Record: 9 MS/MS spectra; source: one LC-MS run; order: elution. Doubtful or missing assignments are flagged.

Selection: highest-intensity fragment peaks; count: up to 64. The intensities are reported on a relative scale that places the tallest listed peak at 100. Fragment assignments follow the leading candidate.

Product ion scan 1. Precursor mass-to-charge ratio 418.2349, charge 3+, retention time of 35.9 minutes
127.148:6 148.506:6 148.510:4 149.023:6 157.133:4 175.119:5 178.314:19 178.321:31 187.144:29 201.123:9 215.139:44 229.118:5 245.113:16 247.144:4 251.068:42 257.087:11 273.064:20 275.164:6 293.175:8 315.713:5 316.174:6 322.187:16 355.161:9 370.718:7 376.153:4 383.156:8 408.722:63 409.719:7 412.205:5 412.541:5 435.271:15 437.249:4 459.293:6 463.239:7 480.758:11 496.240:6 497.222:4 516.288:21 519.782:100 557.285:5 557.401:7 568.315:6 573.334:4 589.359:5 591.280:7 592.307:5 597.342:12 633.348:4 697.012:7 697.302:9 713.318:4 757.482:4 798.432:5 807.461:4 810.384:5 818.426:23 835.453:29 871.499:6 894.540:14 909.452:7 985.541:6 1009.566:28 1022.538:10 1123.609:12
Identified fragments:
713.318: y6
463.239: y8++
519.782: y9++
497.222: z4
697.302: z6
810.384: z7
909.452: z8
1022.538: z9
568.315: z10++
215.139: b2
557.401: c5
757.482: c7
894.540: c8
1009.566: c9
1123.609: c10
187.144: a2
Best candidate: TILVIAEHDNK
Posterior probability: 0.99
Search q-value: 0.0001
Precursor neutral mass: 1251.683 Da

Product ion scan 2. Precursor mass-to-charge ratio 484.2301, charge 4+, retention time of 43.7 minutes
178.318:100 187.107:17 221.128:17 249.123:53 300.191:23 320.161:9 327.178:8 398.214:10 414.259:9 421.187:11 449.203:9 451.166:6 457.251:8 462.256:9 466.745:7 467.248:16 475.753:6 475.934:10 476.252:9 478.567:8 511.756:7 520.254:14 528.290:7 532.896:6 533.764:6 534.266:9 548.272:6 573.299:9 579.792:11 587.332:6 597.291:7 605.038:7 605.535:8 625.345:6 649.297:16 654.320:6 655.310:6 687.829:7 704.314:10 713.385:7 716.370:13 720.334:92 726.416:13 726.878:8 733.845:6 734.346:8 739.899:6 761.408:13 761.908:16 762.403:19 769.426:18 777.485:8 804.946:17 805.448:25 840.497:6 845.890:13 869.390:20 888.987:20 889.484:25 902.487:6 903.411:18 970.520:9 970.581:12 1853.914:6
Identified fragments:
398.214: y3
687.829: y11++
655.310: z5
533.764: z9++
462.256: c4
869.390: c7
597.291: c10++
733.845: c12++
845.890: c14++
734.346: c12++ iso1
Best candidate: HIGHDYENPLSWSHNK
Posterior probability: 0.90
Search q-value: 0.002
Precursor neutral mass: 1932.891 Da
Likely also present: TFAEVMDR (2+, m/z 484.73): b2 249.123, b3 320.161, y3 421.187, b4 449.203, y4 520.254, b5 548.272, y5 649.297, y6 720.334

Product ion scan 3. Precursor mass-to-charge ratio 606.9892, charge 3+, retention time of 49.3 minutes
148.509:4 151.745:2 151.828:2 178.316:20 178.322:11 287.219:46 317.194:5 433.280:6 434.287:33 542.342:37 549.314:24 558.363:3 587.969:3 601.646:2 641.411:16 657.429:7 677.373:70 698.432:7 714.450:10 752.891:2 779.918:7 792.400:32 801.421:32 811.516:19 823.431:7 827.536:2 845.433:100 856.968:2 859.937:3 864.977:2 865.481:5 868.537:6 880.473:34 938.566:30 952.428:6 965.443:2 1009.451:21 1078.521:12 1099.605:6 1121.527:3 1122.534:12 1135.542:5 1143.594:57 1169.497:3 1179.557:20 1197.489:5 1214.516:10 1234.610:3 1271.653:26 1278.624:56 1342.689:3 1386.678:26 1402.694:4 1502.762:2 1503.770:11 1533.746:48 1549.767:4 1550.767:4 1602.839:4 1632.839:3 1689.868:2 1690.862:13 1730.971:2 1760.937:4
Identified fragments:
558.363: y5
657.429: y6
714.450: y7
827.536: y8
1402.694: y13
1549.767: y14
317.194: z3
542.342: z5
641.411: z6
698.432: z7
811.516: z8
868.537: z9
1143.594: z11
1271.653: z12
1386.678: z13
1533.746: z14
287.219: c2
434.287: c3
549.314: c4
677.373: c5
792.400: c6
952.428: c7
1009.451: c8
1122.534: c9
1179.557: c10
1278.624: c11
1503.770: c13
1602.839: c14
1689.868: c15
845.433: c15++
1690.862: z15+H
433.280: c3-H
1121.527: c9-H
1502.762: c13-H
1550.767: y14 iso1
Best candidate: IRFDQDC(+57.02)GIGVKPVSK
Posterior probability: 0.99
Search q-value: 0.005
Precursor neutral mass: 1817.946 Da

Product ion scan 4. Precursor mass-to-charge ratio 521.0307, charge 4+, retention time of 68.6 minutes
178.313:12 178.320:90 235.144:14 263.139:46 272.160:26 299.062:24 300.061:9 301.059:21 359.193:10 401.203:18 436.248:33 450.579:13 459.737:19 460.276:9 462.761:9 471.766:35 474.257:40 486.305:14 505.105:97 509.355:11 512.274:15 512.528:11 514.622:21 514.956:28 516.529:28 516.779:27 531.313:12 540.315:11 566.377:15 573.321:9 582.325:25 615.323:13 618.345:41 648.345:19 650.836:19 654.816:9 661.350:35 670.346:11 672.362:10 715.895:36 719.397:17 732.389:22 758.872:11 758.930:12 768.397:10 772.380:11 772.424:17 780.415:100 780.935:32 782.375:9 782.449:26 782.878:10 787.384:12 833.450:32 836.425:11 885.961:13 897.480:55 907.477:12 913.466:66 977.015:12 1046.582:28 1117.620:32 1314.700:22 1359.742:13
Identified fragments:
661.350: y6
732.389: y7
459.737: y8++
977.015: y18++
650.836: z12++
758.872: z14++
787.384: z15++
582.325: b11++
450.579: b12+++
474.257: b13+++
768.397: b14++
509.355: c4
566.377: c5
782.449: c7
540.315: c10++
719.397: c13++
833.450: c15++
897.480: c16++
531.313: z5+H
573.321: b11-H2O++
516.529: precursor-H2O++++
516.779: precursor-NH3++++
Best candidate: KLLHGSEVPTTWADLQTGK
Posterior probability: 0.99
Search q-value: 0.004
Precursor neutral mass: 2080.094 Da

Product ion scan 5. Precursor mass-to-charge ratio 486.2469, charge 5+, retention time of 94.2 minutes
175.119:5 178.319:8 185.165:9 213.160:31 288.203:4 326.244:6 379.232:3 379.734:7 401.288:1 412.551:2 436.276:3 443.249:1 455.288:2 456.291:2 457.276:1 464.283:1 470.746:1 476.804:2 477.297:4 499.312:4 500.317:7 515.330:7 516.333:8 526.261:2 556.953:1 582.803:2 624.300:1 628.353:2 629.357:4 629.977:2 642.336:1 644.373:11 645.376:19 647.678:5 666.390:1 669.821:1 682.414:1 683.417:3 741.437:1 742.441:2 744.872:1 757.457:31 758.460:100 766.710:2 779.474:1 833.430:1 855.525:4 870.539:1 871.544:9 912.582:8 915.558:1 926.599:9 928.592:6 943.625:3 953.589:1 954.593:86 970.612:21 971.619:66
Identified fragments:
624.300: z11++
744.872: z13++
526.261: b9++
582.803: b10++
412.551: b11+++
470.746: c8++
833.430: c15++
766.710: c20+++
Best candidate: LLHFHMGSQIANLADYQHGFK
Posterior probability: 0.90
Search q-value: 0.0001
Precursor neutral mass: 2426.198 Da
Likely also present: VLLENLLR (2+, m/z 485.31): y1 175.119, b2 213.160, y2 288.203, b3 326.244, y3 401.288, b4 455.288, y4 515.330, y5 644.373, b6 682.414, y6 757.457, y7 870.539

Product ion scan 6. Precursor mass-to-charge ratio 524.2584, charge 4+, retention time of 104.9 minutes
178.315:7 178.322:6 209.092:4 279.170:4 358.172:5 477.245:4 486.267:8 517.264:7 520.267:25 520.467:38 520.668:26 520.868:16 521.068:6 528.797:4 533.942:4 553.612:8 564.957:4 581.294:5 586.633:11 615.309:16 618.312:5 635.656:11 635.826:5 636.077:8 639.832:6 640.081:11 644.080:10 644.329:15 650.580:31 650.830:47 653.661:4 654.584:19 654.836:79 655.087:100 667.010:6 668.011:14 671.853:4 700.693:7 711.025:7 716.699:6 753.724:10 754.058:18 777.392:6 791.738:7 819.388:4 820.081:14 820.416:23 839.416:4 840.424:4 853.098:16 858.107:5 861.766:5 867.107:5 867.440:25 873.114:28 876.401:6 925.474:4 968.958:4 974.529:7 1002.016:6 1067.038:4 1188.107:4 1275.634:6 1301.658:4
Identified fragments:
644.329: c11++
876.401: c15++
968.958: c17++
Best candidate: VLDHMFLDGLEDAYDKGR
Posterior probability: 0.30
Lower-ranked matches: VIDHMFLDGLEDAYDKGR (prob. 0.30); anything else (prob. 0.40)
Precursor neutral mass: 2093.004 Da

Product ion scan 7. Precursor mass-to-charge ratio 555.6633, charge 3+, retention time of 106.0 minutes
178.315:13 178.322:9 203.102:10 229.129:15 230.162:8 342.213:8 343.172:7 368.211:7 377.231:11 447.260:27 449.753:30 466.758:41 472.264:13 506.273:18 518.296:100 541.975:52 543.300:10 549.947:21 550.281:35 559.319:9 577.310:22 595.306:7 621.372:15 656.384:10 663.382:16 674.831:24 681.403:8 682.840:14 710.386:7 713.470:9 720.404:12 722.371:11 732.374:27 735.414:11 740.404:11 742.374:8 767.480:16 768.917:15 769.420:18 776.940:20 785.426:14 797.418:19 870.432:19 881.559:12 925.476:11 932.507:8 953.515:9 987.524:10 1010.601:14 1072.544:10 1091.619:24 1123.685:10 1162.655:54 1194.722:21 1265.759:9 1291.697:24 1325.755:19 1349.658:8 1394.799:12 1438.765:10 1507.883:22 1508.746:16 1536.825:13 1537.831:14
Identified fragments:
559.319: y5
449.753: y8++
472.264: z4
543.300: z5
656.384: z6
785.426: z7
953.515: z9
767.480: b7
713.470: c6
881.559: c8
1010.601: c9
1123.685: c10
1194.722: c11
1265.759: c12
1394.799: c13
1507.883: c14
Best candidate: LFKPPLAPELAAELR
Posterior probability: 0.99
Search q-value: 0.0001
Precursor neutral mass: 1663.968 Da

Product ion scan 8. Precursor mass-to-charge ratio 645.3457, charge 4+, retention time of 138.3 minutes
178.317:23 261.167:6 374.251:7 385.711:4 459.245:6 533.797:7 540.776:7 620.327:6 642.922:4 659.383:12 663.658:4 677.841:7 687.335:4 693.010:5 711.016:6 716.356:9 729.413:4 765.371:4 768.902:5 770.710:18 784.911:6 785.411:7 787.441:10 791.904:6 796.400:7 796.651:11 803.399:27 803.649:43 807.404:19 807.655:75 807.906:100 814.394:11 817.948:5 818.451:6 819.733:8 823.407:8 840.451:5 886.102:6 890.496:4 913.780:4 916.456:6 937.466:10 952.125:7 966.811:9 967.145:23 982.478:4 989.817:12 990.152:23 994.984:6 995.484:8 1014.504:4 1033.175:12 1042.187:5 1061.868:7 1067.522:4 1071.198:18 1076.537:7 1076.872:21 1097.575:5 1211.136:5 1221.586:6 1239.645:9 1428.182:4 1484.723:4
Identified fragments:
729.413: c7
817.948: c15++
1211.136: c23++
687.335: y6-NH3
818.451: c15++ iso1
Best candidate: LAADVLEMIAEHVKPGVTTEALDR
Posterior probability: 0.60
Lower-ranked matches: anything else (prob. 0.40)
Precursor neutral mass: 2577.354 Da

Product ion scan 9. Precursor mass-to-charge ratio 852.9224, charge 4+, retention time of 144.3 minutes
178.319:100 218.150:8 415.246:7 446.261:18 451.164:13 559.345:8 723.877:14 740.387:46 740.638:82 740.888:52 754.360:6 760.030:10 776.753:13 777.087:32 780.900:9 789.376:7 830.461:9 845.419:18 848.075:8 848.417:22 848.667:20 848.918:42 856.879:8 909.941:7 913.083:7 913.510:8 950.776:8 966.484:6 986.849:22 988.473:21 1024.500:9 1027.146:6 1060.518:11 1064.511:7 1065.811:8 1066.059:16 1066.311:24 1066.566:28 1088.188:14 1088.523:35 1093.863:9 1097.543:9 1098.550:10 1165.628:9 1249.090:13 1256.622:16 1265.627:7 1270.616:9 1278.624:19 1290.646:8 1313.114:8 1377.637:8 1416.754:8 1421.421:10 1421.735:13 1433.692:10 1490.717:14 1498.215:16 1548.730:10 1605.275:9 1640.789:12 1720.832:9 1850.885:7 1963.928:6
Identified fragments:
218.150: y2
446.261: y4
559.345: y5
913.510: z8
1720.832: z15
1963.928: z17
1060.518: z18++
1433.692: z25++
1498.215: z26++
760.030: b19+++
913.083: b23+++
950.776: b24+++
988.473: b25+++
1064.511: b27+++
1088.188: b28+++
415.246: c3
1290.646: c11
723.877: c12++
780.900: c13++
845.419: c14++
909.941: c15++
966.484: c16++
1249.090: c21++
1313.114: c22++
1377.637: c23++
1490.717: c25++
1093.863: c28+++
1088.523: y19-NH3++
1850.885: z16+H
848.417: precursor-H2O++++
848.667: precursor-NH3++++
848.918: precursor-NH3++++ iso1
Best candidate: FLHEIYNEIGGRNEELDTFSDQEILDLAK
Posterior probability: 0.99
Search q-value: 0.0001
Precursor neutral mass: 3407.660 Da

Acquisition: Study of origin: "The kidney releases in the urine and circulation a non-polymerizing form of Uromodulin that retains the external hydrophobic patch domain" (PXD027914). Conditions of this sample: organism: Homo sapiens; method: Orbitrap Fusion Lumos, trypsin digest, EThcD. For digestion, trypsin was used. Fragmentation was done with EThcD.